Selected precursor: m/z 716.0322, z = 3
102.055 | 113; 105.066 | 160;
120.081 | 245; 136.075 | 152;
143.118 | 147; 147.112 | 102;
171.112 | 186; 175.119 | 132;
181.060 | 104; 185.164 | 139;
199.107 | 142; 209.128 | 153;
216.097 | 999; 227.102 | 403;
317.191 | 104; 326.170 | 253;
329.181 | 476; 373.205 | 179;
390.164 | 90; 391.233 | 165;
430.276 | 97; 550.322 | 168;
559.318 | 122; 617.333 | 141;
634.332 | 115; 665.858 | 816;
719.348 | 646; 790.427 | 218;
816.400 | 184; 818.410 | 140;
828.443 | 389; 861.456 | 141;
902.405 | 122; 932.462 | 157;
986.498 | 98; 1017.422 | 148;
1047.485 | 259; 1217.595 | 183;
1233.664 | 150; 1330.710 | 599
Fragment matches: 175.12 [y1 +R], 317.19 [y3 +AA], 430.28 [y4 +L], 559.32 [y5 +E], 719.35 [y6 +C[+57.0215]], 818.41 [y7 +V], 932.46 [y8 +N], 1047.49 [y9 +D], 1217.60 [y11 +GI], 816.40 [b11], 986.50 [b13 +LG], 102.06 [immonium E], 120.08 [immonium F]
Candidate peptides: {"FGAGGGAAGAVLGIDNVC[+57.0215]ELAAR": 0.99}
PTMs: carbamidomethylation on C18; Monoisotopic mass: 2145.0637 Da; Protein's organism: Homo sapiens

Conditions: The analysed material came from Homo sapiens. Conditions of this sample: fraction: 01. Enzyme: trypsin. The peptide ions were fragmented by HCD.